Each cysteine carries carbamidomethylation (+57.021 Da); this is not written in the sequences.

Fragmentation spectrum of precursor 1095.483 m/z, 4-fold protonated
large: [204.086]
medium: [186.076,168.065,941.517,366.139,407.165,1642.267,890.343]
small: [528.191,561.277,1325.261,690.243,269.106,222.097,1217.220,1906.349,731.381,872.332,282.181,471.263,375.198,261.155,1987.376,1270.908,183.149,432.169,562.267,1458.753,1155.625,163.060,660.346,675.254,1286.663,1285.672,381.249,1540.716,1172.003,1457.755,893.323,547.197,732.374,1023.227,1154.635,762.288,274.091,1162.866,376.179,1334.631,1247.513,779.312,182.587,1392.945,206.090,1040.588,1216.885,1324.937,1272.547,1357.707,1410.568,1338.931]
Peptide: MHYDQSQPPYYN[+1298.4760]VTAMNVPIAVWNGGK
Conf.: 90%
Mods: an N-glycan of composition HexNAc4Hex3 on N12
Formula: C189H284N40O75S2
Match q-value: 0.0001
Neutral mass: 4377.903 Da
Order not shown by the fragments: M1-H2, P8-Y10, N12-V13, T14-A15, P19-I20, G25-K27
Peak annotations: y3 (261.155), y4 (375.198), y5 (561.277), y6 (660.346), y7 (731.381), y9 (941.517), y9 2+ (471.263), y10 (1040.588), y11 (1154.635), y12 (1285.672), y14 (1457.755), b2 (269.106), b3 (432.169), b4 (547.197), b5 (675.254), b6 (762.288), b7 (890.343), b10 (1247.513), b11 (1410.568), b7-H2O (872.332), HexNAc-2H2O (168.065), HexNAc-H2O (186.076), HexNAc (204.086), HexHexNAc (366.139), Hex2HexNAc (528.191), Y2 3+ (1162.866), Y3 3+ (1216.885), Y4 3+ (1270.908), Y0 2+ (1540.716), Y1 2+ (1642.267), int(PIA) (282.181), int(VPIA) (381.249), Y3 3+ isotope (1217.220), y14 isotope (1458.753)

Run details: Digestion: trypsin. The fragments were produced by HCD.